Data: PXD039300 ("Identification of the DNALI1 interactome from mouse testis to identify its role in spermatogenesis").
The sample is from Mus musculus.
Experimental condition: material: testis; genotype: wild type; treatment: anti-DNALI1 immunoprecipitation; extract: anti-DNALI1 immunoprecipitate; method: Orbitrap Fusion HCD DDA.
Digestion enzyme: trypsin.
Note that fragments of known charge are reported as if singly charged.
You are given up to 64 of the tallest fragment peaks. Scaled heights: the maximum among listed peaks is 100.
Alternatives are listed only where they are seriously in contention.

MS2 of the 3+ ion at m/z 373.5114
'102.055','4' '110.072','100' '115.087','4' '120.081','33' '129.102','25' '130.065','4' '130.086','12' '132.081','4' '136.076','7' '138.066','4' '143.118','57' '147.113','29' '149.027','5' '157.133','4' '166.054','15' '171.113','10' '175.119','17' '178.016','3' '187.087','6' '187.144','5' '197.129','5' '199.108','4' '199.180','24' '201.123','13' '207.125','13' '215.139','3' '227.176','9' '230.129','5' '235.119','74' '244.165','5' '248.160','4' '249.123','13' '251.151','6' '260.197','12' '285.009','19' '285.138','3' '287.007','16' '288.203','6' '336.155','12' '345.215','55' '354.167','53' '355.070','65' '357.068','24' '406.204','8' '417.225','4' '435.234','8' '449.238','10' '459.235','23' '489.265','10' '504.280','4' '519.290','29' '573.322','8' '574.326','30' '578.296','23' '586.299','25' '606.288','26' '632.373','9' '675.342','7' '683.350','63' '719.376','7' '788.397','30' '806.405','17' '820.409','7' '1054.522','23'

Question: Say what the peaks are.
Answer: y1+ (166.054), b2+ (235.119), b5+ (606.288), b6+ (719.376), b7+ (806.405), y1-CH4SO+ (102.055), y2-CH4SO+ (249.123), y3-CH4SO+ (336.155), y4-CH4SO+ (449.238), y5-CH4SO+ (586.299), y6-CH4SO+ (683.350), y7-CH4SO+ (820.409), b3-H2O+ (354.167), b7-H2O+ (788.397), a2+ (207.125), a5+ (578.296), int PHLS (435.234), imm. H (110.072), imm. F (120.081)

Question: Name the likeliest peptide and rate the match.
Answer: HPHPHLSFM[Oxidation]
Assignment confidence: 99%

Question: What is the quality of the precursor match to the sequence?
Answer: Calculated m/z: 373.5115; error: -0.3 ppm.

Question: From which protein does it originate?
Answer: Kappa-casein (CSN3, P02668, Bos taurus), residues 119 to 127.